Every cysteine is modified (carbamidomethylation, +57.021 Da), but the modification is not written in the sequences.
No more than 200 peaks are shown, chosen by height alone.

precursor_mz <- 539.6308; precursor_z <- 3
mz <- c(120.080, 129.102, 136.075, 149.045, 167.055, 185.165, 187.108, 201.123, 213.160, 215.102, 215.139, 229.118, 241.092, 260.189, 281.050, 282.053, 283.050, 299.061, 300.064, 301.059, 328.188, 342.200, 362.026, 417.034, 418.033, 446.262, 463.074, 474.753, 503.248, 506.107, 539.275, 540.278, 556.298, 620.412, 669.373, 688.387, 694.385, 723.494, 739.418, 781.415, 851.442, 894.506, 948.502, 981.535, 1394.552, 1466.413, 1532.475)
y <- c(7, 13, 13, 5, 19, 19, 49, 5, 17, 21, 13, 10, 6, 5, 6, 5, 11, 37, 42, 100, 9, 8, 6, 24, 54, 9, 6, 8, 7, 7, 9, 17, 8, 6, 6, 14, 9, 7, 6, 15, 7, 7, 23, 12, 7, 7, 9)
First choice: DVIVELPYEIVAEK
Chance of being right: 0.99
Modified residues: none | Elemental formula: C75H121N15O24 | Theoretical neutral mass: 1615.8709 Da | Matched intensity: 27% | Cleavages seen: 7 of 13 | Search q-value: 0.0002 | Species: Flavobacterium johnsoniae | Precursor neutral mass: 1615.871 Da
Fragment ions:
- y1-H2O, 129.10
- Y immonium, 136.08
- a2, 187.11
- b2, 215.10
- b3, 328.19
- internal-IVE, 342.20
- y4, 446.26
- y8²⁺, 474.75
- internal-ELPY, 503.25
- b5, 556.30
- b6, 669.37
- y6, 688.39
- y7, 851.44
- y8, 948.50

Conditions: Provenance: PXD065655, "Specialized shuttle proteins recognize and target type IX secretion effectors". The sample under study is from Flavobacterium johnsoniae. The sample: strain: CJ1827 (streptomycin-resistant derivative of ATCC 17061); material: cell lysate; medium: Casitone Yeast Extract (CYE); extract: anti-GFP co-immunoprecipitation after DSSO cross-linking. Enzymatic digestion was performed using trypsin. Analysis was carried out on Q Exactive Plus. Multiply charged fragments may be listed at their singly charged m/z, since the data were charge-deconvoluted.